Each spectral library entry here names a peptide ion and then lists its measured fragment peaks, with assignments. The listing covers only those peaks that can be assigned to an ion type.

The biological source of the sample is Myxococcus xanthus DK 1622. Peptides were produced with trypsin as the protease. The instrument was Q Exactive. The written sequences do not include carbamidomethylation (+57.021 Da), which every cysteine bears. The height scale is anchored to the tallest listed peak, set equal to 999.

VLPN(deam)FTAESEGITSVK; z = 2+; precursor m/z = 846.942
120.0812 ... 51 immonium F
129.1025 ... 138 y1-H2O+
130.0863 ... 47 y1-NH3+
147.1129 ... 118 y1+
185.1648 ... 105 a2+
213.1595 ... 47 b2+
246.1812 ... 36 y2+
315.2038 ... 43 y3-H2O+
333.2149 ... 30 y3+
360.1555 ... 90 int(PN(deam)F)
434.2613 ... 50 y4+
461.2057 ... 35 int(PN(deam)FT)
532.2421 ... 14 int(PN(deam)FTA)
604.3676 ... 39 y6+
661.2861 ... 47 int(PN(deam)FTAE)
731.8580 ... 73 y14-H2O++
740.8616 ... 999 y14++
820.4464 ... 77 y8+
949.4818 ... 96 y9+
1020.5280 ... 84 y10+
1121.5677 ... 133 y11+
1268.6351 ... 44 y12+
1383.6772 ... 83 y13+
1480.7091 ... 63 y14+
Assignment confidence: high

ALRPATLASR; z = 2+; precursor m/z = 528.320
74.0609 ... 71 immonium T
86.0972 ... 420 immonium L/I
112.0873 ... 313 immonium R-NH3
129.1123 ... 15 immonium R
131.0816 ... 37 int(AS-CO)
141.1021 ... 20 int(PA-CO)
157.1086 ... 73 y1-H2O+
157.1337 ... 459 a2+
158.0924 ... 184 y1-NH3+
159.0763 ... 44 int(AS)
169.0973 ... 51 int(PA)
175.1191 ... 590 y1+
185.1287 ... 268 b2+
245.1246 ... 187 y2-NH3+
252.1344 ... 16 int(PAT-H2O)
262.1514 ... 37 y2+
270.1456 ... 34 int(PAT)
313.2357 ... 86 a3+
316.1619 ... 66 y3-NH3+
324.2027 ... 94 b3-NH3+
333.1870 ... 33 y3+
341.2297 ... 451 b3+
349.2027 ... 18 y7-H2O++
358.2093 ... 155 y7++
362.2279 ... 18 b7++
397.7472 ... 19 b8++
427.7445 ... 161 y8-NH3++
436.2582 ... 74 y8++
492.8015 ... 40 y9++
509.3175 ... 15 b5+
519.3149 ... 241 precursor-H2O++
547.3203 ... 47 y5+
592.3595 ... 13 b6-H2O+
610.3675 ... 81 b6+
618.3558 ... 44 y6+
695.4578 ... 39 a7+
697.3998 ... 43 y7-H2O+
698.3892 ... 50 y7-NH3+
715.4098 ... 999 y7+
723.4514 ... 130 b7+
794.4877 ... 147 b8+
853.5285 ... 72 a9+
854.4886 ... 122 y8-NH3+
863.5087 ... 19 b9-H2O+
881.5209 ... 126 b9+
Assignment confidence: high